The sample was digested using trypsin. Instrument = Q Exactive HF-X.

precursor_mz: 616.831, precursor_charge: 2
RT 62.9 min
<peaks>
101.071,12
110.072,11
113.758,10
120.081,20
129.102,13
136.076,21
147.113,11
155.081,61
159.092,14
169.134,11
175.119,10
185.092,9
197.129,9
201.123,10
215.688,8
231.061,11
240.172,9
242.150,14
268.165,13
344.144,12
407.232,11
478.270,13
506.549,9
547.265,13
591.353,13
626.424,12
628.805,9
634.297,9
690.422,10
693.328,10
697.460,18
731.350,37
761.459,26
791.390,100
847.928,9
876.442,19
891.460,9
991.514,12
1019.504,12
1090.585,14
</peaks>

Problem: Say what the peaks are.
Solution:
y1 +K 147.113
y3 +M(ox)L 407.232
y4 +A 478.270
y5 +I 591.353
y6 +V 690.422
y7 +A 761.459
b2 +DD 231.061
b3 +L 344.144
y1-H2O 129.102
y6-CH4SO 626.424
y7-CH4SO 697.460
immonium Q 101.071

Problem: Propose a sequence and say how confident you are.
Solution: DDLQAVIAM(ox)LK 99%